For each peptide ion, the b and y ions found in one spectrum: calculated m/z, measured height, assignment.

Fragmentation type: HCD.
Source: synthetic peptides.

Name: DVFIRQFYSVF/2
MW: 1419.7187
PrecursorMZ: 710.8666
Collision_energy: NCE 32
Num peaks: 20
166.086 999 y1
215.103 556 b2
265.155 463 y2
352.187 31 y3
362.171 319 b3
380.211 41 b6++
453.745 82 b7++
475.255 41 b4
515.250 31 y4
535.277 31 b8++
578.793 62 b9++
631.356 165 b5
759.415 237 b6
906.483 556 b7
946.478 185 y7
1059.562 144 y8
1069.547 443 b8
1156.579 824 b9
1206.631 165 y9
1255.647 196 b10

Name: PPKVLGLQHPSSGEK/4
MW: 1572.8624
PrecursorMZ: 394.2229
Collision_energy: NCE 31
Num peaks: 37
147.113 340 y1
195.113 40 b2
211.642 10 b4++
268.184 70 b5++
276.155 40 y2
302.650 689 y6++
323.208 200 b3
324.199 30 b9+++
333.177 120 y3
353.237 20 b7++
371.180 110 y7++
385.561 20 b11+++
417.266 30 b8++
420.209 270 y4
422.276 120 b4
435.209 40 y8++
460.593 30 y13+++
485.795 180 b9++
491.751 50 y9++
492.944 200 y14+++
507.241 569 y5
520.262 480 y10++
534.322 20 b10++
535.360 40 b5
576.804 230 y11++
604.294 999 y6
626.338 180 y12++
649.864 50 b13++
690.386 80 y13++
705.466 60 b7
741.353 170 y7
833.524 110 b8
869.411 40 y8
970.583 30 b9
982.495 10 y9
1039.517 70 y10
1152.601 20 y11

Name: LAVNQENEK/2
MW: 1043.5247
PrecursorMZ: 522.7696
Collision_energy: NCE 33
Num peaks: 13
147.113 160 y1
185.128 719 b2
276.155 40 y2
284.197 40 b3
390.198 220 y3
398.240 20 b4
430.709 40 y7++
519.241 250 y4
526.298 20 b5
647.299 230 y5
761.342 999 y6
860.411 829 y7
931.448 519 y8